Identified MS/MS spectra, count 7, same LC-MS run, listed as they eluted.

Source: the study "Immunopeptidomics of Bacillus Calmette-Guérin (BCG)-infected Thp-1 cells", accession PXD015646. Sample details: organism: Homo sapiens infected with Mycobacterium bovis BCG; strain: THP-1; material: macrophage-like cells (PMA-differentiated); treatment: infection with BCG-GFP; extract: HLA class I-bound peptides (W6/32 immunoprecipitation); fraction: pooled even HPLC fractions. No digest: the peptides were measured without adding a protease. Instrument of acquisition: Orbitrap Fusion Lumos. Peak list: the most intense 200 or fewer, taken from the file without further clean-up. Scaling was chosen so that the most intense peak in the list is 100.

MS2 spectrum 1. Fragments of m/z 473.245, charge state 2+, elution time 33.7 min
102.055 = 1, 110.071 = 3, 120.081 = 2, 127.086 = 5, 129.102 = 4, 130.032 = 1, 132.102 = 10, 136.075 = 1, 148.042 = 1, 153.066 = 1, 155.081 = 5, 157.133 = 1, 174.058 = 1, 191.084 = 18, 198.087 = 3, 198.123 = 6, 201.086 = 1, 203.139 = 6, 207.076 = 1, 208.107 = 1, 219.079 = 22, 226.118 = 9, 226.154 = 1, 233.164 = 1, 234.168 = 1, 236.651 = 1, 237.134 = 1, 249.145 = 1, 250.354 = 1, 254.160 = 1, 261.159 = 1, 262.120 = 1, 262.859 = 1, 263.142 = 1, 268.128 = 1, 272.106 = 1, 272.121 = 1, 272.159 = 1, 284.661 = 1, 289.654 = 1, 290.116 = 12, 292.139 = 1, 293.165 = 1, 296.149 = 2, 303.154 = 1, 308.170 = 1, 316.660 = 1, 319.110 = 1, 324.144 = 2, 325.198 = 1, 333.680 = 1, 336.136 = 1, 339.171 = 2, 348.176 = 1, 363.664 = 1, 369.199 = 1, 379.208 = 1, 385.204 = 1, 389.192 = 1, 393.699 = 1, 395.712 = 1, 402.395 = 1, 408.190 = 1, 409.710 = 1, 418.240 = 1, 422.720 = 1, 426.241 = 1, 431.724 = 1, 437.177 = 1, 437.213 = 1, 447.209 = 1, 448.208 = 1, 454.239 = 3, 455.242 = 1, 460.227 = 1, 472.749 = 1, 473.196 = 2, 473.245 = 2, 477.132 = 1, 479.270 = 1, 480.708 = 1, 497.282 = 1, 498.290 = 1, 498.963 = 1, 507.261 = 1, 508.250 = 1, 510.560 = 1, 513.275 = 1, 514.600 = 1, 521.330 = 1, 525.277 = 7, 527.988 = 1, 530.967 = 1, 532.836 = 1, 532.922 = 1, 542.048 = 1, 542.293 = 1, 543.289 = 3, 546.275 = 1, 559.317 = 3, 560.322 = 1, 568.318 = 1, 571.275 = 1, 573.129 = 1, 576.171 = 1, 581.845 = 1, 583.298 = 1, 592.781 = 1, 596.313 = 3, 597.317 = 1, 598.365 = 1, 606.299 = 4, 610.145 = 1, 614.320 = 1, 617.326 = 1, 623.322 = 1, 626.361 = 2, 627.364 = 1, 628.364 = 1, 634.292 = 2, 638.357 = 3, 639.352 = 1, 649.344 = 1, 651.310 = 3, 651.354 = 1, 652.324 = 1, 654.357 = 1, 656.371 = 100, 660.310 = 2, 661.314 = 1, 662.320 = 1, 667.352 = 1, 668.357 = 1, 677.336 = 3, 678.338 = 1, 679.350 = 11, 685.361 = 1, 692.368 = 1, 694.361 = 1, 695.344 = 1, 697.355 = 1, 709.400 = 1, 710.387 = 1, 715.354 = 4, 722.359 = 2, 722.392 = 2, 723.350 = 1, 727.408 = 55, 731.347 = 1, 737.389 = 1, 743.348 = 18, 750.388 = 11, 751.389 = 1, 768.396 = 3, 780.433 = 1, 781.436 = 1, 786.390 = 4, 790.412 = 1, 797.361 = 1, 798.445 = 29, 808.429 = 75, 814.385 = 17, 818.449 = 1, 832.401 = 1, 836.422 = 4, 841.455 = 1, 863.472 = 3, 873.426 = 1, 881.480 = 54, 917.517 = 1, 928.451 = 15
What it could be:
* M[+15.9949]AAPRAEAL (99%)
Calculated mass: 944.4750 Da
Explained intensity: 57%
Bonds covered: 6 of 8
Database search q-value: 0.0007
Order not fixed by the main ion series: R5-E7
Fragment matches: 102.055 immonium E, 132.102 y1, 155.081 b2-CH4SO, 191.084 a2, 201.086 internal AE, 203.139 y2, 219.079 b2, 226.118 b3-CH4SO, 254.160 internal PR, 262.120 a3, 272.106 b3-H2O, 290.116 b3, 325.198 internal APR, 363.664 b7-NH3²⁺, 385.204 y4-H2O, 454.239 internal PRAE, 455.242 internal PRAE+i, 473.245 precursor²⁺, 479.270 b5-CH4SO, 525.277 internal PRAEA, 542.293 y5-NH3, 559.317 y5, 560.322 y5+i, 638.357 y6-H2O, 656.371 y6, 679.350 b7-CH4SO, 709.400 y7-H2O, 710.387 y7-NH3, 715.354 a7, 727.408 y7, 743.348 b7, 750.388 b8-CH4SO, 751.389 b8-CH4SO+i, 780.433 y8-H2O, 781.436 y8-H2O+i, 786.390 a8, 797.361 b8-NH3, 798.445 y8, 814.385 b8

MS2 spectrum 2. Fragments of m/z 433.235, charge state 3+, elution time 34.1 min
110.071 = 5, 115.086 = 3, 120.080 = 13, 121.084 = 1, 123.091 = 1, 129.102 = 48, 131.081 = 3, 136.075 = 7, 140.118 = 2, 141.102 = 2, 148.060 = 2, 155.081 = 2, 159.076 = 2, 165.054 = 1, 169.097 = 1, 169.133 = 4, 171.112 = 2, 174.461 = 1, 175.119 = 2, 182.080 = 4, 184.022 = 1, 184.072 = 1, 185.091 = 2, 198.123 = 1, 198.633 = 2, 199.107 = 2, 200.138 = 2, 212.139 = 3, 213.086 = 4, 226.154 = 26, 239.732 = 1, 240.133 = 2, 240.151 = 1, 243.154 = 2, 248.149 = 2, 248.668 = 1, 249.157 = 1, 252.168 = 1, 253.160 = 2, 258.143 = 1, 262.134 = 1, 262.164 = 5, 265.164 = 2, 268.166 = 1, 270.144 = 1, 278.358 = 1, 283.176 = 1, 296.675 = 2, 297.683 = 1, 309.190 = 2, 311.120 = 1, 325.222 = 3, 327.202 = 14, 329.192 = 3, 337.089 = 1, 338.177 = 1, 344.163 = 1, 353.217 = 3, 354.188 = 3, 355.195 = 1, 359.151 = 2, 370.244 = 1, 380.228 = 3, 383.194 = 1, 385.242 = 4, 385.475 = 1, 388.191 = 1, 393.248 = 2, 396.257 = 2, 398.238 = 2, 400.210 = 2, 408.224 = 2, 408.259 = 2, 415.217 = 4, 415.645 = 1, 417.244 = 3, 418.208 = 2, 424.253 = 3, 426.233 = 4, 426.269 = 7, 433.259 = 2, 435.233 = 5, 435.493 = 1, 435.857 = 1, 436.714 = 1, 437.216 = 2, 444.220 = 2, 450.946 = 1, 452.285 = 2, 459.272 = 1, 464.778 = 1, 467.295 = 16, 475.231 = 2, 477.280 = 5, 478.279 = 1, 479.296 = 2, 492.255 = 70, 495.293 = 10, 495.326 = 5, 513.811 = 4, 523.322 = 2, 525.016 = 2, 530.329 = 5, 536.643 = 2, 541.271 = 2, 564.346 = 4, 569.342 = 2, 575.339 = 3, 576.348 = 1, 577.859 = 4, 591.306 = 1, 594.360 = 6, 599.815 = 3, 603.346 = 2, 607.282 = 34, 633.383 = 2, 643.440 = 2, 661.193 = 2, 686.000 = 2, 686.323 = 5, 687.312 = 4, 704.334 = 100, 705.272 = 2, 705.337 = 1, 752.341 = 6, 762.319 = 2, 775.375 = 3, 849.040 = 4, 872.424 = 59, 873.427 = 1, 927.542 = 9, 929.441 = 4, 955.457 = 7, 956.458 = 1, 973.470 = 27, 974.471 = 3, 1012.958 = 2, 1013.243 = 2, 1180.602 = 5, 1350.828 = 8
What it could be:
* VPKTPAPDGPRY (99%)
Calculated mass: 1296.6826 Da
Explained intensity: 63%
Bonds covered: 10 of 11
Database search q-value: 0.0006
Order not fixed by the main ion series: P2-K3
Fragment matches: 136.075 immonium Y, 141.102 internal PA-CO, 155.081 internal GP, 169.097 internal PA, 169.133 a2, 171.112 internal TP-CO, 182.080 y1, 185.091 internal PD-CO, 199.107 internal TP, 213.086 internal PD, 226.154 internal PK, 253.160 b5-H2O²⁺, 262.164 b5²⁺, 270.144 internal TPA, 297.683 b6²⁺, 309.190 internal PKT-H2O, 325.222 b3, 327.202 internal PKT, 338.177 y2, 388.191 y7²⁺, 398.238 internal KTPA, 400.210 y11³⁺, 408.259 b4-H2O, 418.208 y3-NH3, 424.253 internal PKTP, 426.269 b4, 435.233 y3, 436.714 y8²⁺, 475.231 y4-NH3, 492.255 y4, 495.293 internal PKTPA, 495.326 a5, 523.322 b5, 594.360 b6, 599.815 y11²⁺, 607.282 y5, 686.323 y6-H2O, 687.312 y6-NH3, 704.334 y6, 705.337 y6+i, 775.375 y7, 872.424 y8, 873.427 y8+i, 955.457 y9-H2O, 956.458 y9-H2O+i, 973.470 y9, 974.471 y9+i, 1180.602 y11-H2O

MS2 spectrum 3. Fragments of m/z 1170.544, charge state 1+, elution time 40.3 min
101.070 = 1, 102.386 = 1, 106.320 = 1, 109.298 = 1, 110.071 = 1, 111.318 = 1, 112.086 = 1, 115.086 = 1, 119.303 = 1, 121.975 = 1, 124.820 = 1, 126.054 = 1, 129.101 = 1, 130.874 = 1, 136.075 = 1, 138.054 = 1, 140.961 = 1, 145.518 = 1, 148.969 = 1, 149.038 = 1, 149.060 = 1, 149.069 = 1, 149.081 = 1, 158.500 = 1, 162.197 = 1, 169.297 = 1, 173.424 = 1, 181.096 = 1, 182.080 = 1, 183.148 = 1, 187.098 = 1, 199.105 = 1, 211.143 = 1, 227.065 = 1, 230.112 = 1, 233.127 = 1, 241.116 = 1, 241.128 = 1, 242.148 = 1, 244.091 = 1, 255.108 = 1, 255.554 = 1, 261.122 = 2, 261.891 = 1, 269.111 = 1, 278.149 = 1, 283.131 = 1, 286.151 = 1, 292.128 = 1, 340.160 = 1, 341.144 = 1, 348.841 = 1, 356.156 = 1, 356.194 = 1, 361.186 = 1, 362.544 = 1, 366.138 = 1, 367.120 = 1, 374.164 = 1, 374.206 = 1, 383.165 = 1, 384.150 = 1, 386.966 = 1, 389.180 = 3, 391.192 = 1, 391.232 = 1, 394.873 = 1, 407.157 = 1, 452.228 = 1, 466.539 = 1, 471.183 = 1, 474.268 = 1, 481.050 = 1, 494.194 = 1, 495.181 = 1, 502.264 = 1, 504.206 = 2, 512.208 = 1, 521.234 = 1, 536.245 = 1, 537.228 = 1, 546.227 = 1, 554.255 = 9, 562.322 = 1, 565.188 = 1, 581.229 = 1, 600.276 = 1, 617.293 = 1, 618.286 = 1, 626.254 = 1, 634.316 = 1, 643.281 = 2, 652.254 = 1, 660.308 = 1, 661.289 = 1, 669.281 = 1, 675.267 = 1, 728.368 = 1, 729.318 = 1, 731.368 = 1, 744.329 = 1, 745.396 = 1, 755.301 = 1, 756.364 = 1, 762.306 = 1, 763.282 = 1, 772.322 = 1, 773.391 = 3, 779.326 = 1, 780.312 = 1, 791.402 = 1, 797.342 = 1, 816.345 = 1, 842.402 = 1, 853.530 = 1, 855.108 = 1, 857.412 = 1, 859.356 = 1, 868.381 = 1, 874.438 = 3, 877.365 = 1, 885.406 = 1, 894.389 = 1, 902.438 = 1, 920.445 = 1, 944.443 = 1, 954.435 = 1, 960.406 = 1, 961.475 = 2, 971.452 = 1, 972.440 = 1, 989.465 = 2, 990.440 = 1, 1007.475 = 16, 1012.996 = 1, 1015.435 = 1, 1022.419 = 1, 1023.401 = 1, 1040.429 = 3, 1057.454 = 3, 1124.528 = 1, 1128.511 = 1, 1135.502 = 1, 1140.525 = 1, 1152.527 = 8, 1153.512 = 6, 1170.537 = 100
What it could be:
* IPYQDRESY (99%)
Calculated mass: 1169.5353 Da
Explained intensity: 75%
Bonds covered: 8 of 8
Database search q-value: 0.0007
Order not fixed by the main ion series: none
Fragment matches: 101.070 immonium Q, 112.086 immonium R-NH3, 136.075 immonium Y, 182.080 y1, 183.148 a2, 211.143 b2, 233.127 internal PY-CO, 244.091 internal QD, 261.122 internal PY, 269.111 y2, 286.151 internal RE, 292.128 internal YQ, 374.206 b3, 389.180 internal PYQ, 407.157 internal YQD, 474.268 a4, 502.264 b4, 504.206 internal PYQD, 536.245 y4-H2O, 537.228 y4-NH3, 554.255 y4, 617.293 b5, 652.254 y5-NH3, 660.308 internal PYQDR, 669.281 y5, 745.396 a6, 756.364 b6-NH3, 773.391 b6, 779.326 y6-H2O, 780.312 y6-NH3, 797.342 y6, 874.438 a7, 885.406 b7-NH3, 902.438 b7, 960.406 y7, 961.475 a8, 971.452 b8-H2O, 972.440 b8-NH3, 989.465 b8, 1040.429 y8-NH3, 1057.454 y8, 1152.527 precursor-H2O, 1153.512 precursor-NH3, 1170.537 precursor

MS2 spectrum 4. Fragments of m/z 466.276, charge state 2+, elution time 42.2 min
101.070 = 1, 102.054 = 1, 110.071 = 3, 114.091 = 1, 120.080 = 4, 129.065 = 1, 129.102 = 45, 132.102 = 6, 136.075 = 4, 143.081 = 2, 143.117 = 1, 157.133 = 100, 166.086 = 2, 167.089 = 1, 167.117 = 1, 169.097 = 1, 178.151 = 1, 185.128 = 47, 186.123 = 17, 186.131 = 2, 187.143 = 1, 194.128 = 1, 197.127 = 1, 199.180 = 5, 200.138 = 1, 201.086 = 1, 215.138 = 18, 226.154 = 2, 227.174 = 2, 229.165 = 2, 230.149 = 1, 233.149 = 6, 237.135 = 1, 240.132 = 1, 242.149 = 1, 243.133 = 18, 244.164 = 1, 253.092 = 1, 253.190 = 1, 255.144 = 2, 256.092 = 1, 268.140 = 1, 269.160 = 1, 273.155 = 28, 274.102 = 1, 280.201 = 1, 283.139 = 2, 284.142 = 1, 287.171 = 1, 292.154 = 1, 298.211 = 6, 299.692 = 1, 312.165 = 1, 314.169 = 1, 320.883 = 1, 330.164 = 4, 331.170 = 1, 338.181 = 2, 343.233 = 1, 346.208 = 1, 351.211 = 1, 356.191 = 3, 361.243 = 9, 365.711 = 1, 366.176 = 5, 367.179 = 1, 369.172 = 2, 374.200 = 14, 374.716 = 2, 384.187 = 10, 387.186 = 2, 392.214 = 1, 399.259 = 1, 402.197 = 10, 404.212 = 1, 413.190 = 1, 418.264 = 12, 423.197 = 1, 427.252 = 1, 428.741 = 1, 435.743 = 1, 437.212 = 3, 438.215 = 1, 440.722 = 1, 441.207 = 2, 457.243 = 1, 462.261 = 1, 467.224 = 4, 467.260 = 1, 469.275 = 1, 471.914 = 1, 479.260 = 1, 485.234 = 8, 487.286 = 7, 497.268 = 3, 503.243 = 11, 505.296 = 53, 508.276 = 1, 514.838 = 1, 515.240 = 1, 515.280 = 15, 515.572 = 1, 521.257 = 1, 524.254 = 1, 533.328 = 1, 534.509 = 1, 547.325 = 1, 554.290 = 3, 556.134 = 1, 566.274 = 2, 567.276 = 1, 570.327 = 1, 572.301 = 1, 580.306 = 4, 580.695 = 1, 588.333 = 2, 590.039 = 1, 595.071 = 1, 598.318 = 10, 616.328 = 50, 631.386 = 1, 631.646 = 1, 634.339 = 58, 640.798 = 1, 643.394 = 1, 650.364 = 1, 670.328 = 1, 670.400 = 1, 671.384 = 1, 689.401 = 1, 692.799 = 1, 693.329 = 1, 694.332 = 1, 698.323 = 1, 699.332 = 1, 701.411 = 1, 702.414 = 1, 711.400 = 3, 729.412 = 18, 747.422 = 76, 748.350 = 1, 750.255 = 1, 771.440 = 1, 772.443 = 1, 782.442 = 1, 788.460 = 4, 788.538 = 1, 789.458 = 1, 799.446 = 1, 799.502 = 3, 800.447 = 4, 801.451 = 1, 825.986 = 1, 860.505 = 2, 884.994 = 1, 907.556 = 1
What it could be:
* AIIESGKTL (99%)
Calculated mass: 930.5386 Da
Explained intensity: 71%
Bonds covered: 8 of 8
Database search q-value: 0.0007
Order not fixed by the main ion series: none
Fragment matches: 102.054 immonium E, 114.091 y1-H2O, 132.102 y1, 157.133 a2, 167.117 b2-H2O, 185.128 b2, 186.123 internal GK, 186.131 b2+i, 199.180 internal II-CO, 215.138 y2-H2O, 227.174 internal II, 230.149 internal KT, 233.149 y2, 243.133 internal IE, 255.144 internal SGK-H2O, 256.092 internal ESG-H2O, 269.160 internal GKT-H2O, 273.155 internal SGK, 274.102 internal ESG, 280.201 b3-H2O, 287.171 internal GKT, 298.211 b3, 330.164 internal IES, 331.170 internal IES+i, 343.233 y3-H2O, 361.243 y3, 374.200 internal SGKT, 387.186 internal IESG, 392.214 b8-NH3²⁺, 399.259 a4, 402.197 internal ESGK, 418.264 y4, 427.252 b4, 487.286 y5-H2O, 505.296 y5, 616.328 y6-H2O, 634.339 y6, 729.412 y7-H2O, 747.422 y7, 782.442 b8-H2O, 800.447 b8, 801.451 b8+i, 860.505 y8

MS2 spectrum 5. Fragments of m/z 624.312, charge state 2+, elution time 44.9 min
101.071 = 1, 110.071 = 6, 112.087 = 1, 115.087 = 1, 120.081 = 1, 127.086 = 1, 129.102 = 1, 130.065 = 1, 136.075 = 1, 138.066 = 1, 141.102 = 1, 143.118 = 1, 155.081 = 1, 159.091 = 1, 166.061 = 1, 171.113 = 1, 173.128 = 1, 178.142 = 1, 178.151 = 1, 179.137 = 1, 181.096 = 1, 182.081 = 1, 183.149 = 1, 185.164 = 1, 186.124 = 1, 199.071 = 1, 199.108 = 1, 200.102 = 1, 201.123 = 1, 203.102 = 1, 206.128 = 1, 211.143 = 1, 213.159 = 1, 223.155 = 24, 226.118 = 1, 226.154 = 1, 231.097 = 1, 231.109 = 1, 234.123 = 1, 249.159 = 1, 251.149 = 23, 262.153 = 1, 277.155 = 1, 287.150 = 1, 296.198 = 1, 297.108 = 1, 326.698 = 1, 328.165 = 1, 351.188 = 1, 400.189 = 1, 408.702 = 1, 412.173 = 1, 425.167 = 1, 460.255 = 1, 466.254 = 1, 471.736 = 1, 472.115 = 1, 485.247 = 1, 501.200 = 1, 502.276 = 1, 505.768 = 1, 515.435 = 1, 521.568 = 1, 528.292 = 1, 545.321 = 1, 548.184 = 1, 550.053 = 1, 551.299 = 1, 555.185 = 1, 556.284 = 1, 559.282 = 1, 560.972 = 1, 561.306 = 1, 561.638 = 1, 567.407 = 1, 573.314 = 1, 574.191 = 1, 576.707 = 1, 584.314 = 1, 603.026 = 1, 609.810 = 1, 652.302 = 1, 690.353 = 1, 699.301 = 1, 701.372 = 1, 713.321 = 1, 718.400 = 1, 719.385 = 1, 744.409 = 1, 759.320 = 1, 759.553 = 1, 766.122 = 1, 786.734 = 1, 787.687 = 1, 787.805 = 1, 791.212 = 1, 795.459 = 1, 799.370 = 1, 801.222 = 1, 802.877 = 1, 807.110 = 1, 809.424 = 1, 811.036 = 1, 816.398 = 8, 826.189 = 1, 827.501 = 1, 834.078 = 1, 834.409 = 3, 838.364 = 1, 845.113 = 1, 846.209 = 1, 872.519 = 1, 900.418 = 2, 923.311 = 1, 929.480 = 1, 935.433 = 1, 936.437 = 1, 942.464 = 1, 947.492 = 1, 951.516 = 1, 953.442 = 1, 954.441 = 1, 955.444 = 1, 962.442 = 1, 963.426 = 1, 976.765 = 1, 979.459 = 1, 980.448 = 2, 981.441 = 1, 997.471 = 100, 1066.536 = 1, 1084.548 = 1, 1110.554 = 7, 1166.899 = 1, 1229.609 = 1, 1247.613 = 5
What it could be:
* HLPTFRAQDY (90%)
Calculated mass: 1246.6095 Da
Explained intensity: 86%
Bonds covered: 8 of 9
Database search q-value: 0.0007
Order not fixed by the main ion series: R6-A7
Fragment matches: 101.071 immonium Q, 110.071 immonium H, 112.087 immonium R-NH3, 120.081 immonium F, 136.075 immonium Y, 171.113 internal PT-CO, 181.096 internal PT-H2O, 182.081 y1, 183.149 internal LP-CO, 199.108 internal PT, 200.102 internal AQ, 211.143 internal LP, 223.155 a2, 251.149 b2, 297.108 y2, 400.189 y6²⁺, 425.167 y3, 502.276 internal PTFR, 573.314 internal PTFRA, 652.302 y5, 701.372 internal PTFRAQ, 799.370 y6, 900.418 y7, 951.516 b8, 979.459 y8-H2O, 980.448 y8-NH3, 997.471 y8, 1066.536 b9, 1110.554 y9, 1247.613 precursor

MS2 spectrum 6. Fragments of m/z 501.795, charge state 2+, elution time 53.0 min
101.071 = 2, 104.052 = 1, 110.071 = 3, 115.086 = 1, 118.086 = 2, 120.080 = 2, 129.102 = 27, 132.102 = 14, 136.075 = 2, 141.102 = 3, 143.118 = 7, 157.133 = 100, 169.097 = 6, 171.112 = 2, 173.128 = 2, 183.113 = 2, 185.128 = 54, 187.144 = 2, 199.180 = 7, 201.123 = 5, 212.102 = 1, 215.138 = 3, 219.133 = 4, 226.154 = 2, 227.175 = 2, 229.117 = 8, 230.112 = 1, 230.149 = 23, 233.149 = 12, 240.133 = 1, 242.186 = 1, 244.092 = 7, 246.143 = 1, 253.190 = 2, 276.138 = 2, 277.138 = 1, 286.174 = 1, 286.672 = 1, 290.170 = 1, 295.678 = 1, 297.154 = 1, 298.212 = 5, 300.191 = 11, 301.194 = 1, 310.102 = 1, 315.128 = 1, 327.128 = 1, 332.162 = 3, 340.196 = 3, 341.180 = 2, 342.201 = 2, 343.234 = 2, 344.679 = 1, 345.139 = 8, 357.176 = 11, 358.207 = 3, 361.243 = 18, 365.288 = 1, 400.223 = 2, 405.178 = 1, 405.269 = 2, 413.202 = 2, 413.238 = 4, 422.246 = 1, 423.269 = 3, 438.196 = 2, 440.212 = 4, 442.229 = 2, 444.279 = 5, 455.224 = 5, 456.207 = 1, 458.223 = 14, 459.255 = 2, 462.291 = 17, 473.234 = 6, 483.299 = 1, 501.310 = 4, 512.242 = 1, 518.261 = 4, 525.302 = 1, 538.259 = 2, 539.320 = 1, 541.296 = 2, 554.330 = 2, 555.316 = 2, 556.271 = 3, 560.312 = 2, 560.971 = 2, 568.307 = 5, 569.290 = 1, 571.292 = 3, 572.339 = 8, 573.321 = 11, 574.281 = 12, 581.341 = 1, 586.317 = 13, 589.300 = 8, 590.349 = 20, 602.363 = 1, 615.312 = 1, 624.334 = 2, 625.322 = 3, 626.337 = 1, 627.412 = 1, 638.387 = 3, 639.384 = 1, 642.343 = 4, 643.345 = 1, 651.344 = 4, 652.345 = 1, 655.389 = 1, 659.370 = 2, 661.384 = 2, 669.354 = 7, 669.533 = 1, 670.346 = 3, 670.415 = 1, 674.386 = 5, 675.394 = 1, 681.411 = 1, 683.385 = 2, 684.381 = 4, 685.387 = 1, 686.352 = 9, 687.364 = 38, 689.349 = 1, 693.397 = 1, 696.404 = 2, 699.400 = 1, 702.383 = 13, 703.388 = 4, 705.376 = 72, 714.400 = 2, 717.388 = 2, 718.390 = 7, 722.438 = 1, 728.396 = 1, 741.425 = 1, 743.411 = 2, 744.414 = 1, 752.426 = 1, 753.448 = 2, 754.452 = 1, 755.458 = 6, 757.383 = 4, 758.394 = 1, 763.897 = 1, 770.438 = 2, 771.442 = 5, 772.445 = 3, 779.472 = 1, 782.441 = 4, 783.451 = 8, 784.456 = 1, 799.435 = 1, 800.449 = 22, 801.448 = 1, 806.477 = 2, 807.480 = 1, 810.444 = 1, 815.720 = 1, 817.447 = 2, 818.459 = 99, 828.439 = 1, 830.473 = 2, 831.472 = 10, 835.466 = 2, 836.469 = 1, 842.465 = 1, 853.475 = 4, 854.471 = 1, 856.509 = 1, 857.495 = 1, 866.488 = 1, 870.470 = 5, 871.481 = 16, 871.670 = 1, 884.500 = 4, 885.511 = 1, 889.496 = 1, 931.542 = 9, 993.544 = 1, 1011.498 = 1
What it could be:
* ALLDQTKTL (99%)
Calculated mass: 1001.5757 Da
Explained intensity: 65%
Bonds covered: 8 of 8
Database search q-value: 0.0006
Order not fixed by the main ion series: none
Fragment matches: 101.071 immonium Q, 132.102 y1, 157.133 a2, 185.128 b2, 199.180 internal LL-CO, 201.123 internal LD-CO, 212.102 internal QT-H2O, 215.138 y2-H2O, 227.175 internal LL, 229.117 internal LD, 230.112 internal QT, 230.149 internal TK, 233.149 y2, 244.092 internal DQ, 286.672 y5-H2O²⁺, 295.678 y5²⁺, 298.212 b3, 327.128 internal DQT-H2O, 340.196 internal QTK-H2O, 342.201 internal LLD, 343.234 y3-H2O, 344.679 y6-NH3²⁺, 345.139 internal DQT, 357.176 internal LDQ, 358.207 internal QTK, 361.243 y3, 413.238 b4, 444.279 y4-H2O, 458.223 internal LDQT, 459.255 internal QTKT, 462.291 y4, 473.234 internal DQTK, 541.296 b5, 572.339 y5-H2O, 573.321 y5-NH3, 590.349 y5, 624.334 b6-H2O, 625.322 b6-NH3, 642.343 b6, 643.345 b6+i, 687.364 y6-H2O, 705.376 y6, 752.426 b7-H2O, 770.438 b7, 800.449 y7-H2O, 801.448 y7-H2O+i, 818.459 y7, 853.475 b8-H2O, 854.471 b8-H2O+i, 871.481 b8, 931.542 y8

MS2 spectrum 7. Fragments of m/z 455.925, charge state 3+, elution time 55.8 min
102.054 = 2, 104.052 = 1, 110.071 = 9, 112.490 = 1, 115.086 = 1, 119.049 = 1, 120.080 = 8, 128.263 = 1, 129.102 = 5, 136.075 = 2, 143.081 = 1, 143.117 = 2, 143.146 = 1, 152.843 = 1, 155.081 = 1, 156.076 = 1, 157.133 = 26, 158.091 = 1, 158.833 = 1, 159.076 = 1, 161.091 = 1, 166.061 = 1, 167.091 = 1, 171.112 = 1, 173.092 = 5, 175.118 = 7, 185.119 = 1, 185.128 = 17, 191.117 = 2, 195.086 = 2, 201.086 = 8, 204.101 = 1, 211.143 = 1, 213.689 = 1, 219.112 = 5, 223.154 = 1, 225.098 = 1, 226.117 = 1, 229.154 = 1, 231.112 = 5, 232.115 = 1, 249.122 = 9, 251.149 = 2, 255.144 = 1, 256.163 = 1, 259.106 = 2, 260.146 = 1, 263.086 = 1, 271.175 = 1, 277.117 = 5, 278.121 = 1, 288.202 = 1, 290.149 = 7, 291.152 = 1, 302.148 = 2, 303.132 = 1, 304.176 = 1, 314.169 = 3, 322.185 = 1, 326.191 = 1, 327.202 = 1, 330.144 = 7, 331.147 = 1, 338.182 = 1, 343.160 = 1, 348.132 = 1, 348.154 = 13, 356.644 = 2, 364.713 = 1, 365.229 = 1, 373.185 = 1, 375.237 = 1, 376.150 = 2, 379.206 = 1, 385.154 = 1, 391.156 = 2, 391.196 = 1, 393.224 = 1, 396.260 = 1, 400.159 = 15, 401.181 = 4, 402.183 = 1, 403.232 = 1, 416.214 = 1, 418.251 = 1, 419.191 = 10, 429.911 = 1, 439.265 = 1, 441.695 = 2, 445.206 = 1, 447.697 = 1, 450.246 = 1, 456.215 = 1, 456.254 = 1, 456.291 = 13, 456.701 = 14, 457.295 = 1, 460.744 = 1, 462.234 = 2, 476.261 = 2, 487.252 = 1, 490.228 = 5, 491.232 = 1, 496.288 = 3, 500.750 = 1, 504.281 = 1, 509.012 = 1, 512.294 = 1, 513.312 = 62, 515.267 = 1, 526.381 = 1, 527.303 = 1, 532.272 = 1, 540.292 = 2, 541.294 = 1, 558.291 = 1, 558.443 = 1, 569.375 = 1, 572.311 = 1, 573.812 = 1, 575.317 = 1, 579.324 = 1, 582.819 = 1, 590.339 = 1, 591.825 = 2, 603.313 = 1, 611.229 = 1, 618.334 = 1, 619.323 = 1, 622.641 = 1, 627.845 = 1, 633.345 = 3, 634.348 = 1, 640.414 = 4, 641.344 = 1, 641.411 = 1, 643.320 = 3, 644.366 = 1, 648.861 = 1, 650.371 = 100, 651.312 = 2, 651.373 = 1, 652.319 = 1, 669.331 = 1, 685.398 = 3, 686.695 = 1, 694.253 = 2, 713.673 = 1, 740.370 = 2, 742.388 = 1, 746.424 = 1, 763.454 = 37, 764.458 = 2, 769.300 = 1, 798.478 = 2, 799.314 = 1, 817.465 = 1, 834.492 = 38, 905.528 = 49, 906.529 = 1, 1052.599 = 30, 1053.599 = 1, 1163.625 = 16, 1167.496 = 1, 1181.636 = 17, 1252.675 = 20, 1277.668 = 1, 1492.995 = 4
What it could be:
* LAEFAALHGPALR (99%)
Calculated mass: 1364.7565 Da
Explained intensity: 77%
Bonds covered: 10 of 12
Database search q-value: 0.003
Order not fixed by the main ion series: G9-A11
Fragment matches: 102.054 immonium E, 110.071 immonium H, 115.086 internal AA-CO, 120.080 immonium F, 143.081 internal AA, 155.081 internal GP, 157.133 a2, 158.091 y1-NH3, 167.091 internal HG-CO, 173.092 internal AE-CO, 175.118 y1, 185.128 b2, 191.117 internal FA-CO, 195.086 internal HG, 201.086 internal AE, 219.112 internal FA, 223.154 internal LH-CO, 226.117 internal GPA, 249.122 internal EF-CO, 251.149 internal LH, 256.163 internal AAL, 259.106 internal EF-H2O, 271.175 y2-NH3, 277.117 internal EF, 278.121 internal EF+i, 288.202 y2, 290.149 internal FAA, 291.152 internal FAA+i, 314.169 b3, 322.185 internal ALH, 330.144 internal AEF-H2O, 331.147 internal AEF-H2O+i, 348.154 internal AEF, 379.206 internal ALHG, 393.224 internal AALH, 403.232 internal FAAL, 419.191 internal AEFA, 439.265 y4-NH3, 450.246 precursor-NH3³⁺, 496.288 y5-NH3, 504.281 a5, 513.312 y5, 532.272 b5, 575.317 a6, 603.313 b6, 618.334 y12-NH3²⁺, 633.345 y6-NH3, 634.348 y6-NH3+i, 650.371 y6, 651.373 y6+i, 746.424 y7-NH3, 763.454 y7, 764.458 y7+i, 817.465 y8-NH3, 834.492 y8, 905.528 y9, 906.529 y9+i, 1052.599 y10, 1053.599 y10+i, 1163.625 y11-H2O, 1181.636 y11, 1252.675 y12